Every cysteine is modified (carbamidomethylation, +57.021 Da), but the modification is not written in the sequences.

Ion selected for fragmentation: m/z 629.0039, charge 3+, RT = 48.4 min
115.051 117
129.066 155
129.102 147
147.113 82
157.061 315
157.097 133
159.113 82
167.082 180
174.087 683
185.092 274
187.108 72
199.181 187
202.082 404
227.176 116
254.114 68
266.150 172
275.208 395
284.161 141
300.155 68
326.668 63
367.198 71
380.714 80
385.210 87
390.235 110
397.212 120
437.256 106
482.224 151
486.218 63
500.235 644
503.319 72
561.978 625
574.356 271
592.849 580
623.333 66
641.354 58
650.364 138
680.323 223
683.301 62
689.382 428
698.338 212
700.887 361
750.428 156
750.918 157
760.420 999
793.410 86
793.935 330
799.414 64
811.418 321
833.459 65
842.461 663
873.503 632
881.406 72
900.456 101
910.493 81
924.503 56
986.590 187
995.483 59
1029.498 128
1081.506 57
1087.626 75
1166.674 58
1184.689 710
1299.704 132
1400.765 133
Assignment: NSPSVTDPTLIADALDKK (99%)
Modified residues: none; Molecular formula: C81H137N21O30; Neutral mass: 1883.990 Da; Order not shown by the fragments: N1-S2, S4-V5
Peak assignments: 760.420 y7; 1184.689 y11; 174.087 a2; 842.461 y16++; 500.235 int. PSVTD; 873.503 y8; 561.978 y16+++; 592.849 y11++; 689.382 y6; 202.082 b2; 275.208 y2; 700.887 y13++; 793.935 y15++; 185.092 int. SP; 574.356 y5; 199.181 int. LI-CO; 986.590 y9; 167.082 int. SP-H2O; 266.150 int. PSV-H2O; 129.102 y1-H2O; 284.161 int. PSV; 650.364 y12++; 1400.765 y13; 157.097 int. SP-CO; 227.176 int. LI; 390.235 y3; 437.256 y8++; 385.210 int. PSVT; 147.113 y1; 380.714 y7++; 1087.626 y10; 503.319 y4; 187.108 y3-NH3++; 881.406 b9-H2O; 300.155 int. IAD; 623.333 precursor-NH3+++; 833.459 y16-H2O++; 683.301 b7-H2O; 1166.674 y11-H2O; 641.354 y12-H2O++

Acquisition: Taxonomy: Homo sapiens. Tandem mass spectra were obtained by HCD.